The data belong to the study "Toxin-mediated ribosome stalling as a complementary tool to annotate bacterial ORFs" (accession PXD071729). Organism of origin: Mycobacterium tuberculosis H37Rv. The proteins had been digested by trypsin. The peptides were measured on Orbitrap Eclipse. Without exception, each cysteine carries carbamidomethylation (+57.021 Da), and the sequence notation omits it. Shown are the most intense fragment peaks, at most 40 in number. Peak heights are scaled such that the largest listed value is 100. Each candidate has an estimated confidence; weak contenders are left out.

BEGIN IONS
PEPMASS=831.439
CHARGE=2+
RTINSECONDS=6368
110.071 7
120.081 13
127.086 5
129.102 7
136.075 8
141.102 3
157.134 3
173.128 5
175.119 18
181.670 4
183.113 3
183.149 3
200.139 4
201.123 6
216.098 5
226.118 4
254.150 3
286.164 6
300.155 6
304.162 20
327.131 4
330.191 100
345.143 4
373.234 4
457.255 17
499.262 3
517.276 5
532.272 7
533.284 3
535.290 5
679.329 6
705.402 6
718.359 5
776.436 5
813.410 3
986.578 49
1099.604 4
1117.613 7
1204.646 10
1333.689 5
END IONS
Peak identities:
| m/z | ion |
|---|---|
| 175.119 | y1 +R |
| 535.290 | y4 +VFN |
| 705.402 | y6 +GL |
| 776.436 | y7 +A |
| 986.578 | y9 +PL |
| 1117.613 | y10 +M |
| 1204.646 | y11 +S |
| 1333.689 | y12 +E |
| 201.123 | b2 +LS |
| 183.113 | b2-H2O |
| 173.128 | a2 |
| 120.081 | imm F |
Sequence: LSQESMPLAGLVFNR (99%)
Chemical formula: C73H120N20O22S
Matched intensity: 34%
Backbone bonds with an ion: 9 of 14
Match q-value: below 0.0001
Organism: Mycobacterium tuberculosis
Neutral mass: 1660.863 Da